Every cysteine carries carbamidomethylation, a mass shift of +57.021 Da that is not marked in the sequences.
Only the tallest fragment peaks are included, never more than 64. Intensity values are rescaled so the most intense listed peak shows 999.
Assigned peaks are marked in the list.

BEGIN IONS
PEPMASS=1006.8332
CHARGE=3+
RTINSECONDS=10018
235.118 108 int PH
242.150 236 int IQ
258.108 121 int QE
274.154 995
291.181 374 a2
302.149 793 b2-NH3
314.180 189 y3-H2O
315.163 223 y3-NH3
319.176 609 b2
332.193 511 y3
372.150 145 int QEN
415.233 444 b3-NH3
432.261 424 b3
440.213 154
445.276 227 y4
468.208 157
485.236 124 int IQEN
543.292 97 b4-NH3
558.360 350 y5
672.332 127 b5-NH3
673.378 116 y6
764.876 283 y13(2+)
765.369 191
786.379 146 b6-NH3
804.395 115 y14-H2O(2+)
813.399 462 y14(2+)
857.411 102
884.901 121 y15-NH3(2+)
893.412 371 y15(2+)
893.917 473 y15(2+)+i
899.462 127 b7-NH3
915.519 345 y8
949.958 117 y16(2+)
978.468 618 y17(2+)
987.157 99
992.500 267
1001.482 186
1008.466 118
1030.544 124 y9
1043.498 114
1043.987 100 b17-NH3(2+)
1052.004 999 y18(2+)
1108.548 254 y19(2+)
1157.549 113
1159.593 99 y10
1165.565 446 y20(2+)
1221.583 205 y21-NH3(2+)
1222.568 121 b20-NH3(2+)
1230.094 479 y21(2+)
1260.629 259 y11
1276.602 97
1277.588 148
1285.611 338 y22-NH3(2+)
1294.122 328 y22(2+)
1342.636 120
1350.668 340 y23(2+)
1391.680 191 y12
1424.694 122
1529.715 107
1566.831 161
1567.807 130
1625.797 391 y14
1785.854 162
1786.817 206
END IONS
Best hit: [+43.0058]-KFIQENIFGICPHMTEDNKDLIQGK
Conf.: 0.99
Chemical formula: C132H208N36O41S2
Calculated mass: 3017.4739 Da
Precursor error: +1.3 ppm
Matched intensity: 78%
Protein's organism: Homo sapiens
Observed mass: 3017.478 Da
Order not fixed by the main ion series: K1-F2, N18-K19, Q23-K25

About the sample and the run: Sampled organism(s): Homo sapiens. The sample: strain: LoVo. The protein sample was treated with trypsin for digestion. Method used for fragmentation: HCD.